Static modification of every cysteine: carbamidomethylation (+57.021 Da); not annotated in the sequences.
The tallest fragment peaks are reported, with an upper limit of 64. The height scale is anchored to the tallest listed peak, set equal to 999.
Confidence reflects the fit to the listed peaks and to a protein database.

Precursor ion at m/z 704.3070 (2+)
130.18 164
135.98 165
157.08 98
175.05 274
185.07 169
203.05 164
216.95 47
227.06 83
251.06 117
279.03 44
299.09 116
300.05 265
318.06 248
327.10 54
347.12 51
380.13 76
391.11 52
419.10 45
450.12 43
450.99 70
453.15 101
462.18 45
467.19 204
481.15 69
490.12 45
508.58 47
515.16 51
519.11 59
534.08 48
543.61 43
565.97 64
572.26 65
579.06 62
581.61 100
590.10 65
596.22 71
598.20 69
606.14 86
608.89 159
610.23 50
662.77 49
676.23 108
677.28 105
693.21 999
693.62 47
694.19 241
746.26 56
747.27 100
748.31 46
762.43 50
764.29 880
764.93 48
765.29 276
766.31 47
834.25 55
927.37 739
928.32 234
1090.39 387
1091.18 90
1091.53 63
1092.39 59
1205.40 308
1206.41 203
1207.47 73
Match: TTDYYAPEYER
Assignment confidence: 99%
Elemental formula: C63H86N14O23
Calculated monoisotopic mass: 1406.5990 Da
Precursor mass error: +0.3 ppm
Precursor neutral mass: 1406.599 Da
Order taken from the database: Y9-R11
Ions assigned:
immonium Y	135.98
y1-H2O	157.08
y1 or a2	175.05
b2-H2O	185.07
b2	203.05
b3-H2O	300.05
b3	318.06
y5(2+)	347.12
y3-NH3	450.12
a4	453.15
y3	467.19
b4	481.15
y4	596.22
y5-NH3	676.23
y5	693.21
y6-H2O	746.26
y6-NH3	747.27
y6-NH3+i	748.31
y6	764.29
y7	927.37
y7+i	928.32
y8	1090.39
y9	1205.40
y9+i	1206.41

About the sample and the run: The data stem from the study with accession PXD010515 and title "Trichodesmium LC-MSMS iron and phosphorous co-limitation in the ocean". Sample from Trichodesmium erythraeum IMS101. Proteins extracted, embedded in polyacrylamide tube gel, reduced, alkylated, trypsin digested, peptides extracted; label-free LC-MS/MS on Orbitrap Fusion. Experimental condition: strain: IMS101. Enzyme used for proteolysis: trypsin. For these measurements the instrument was Orbitrap Fusion. Expect fragment mass errors of up to 0.5 m/z.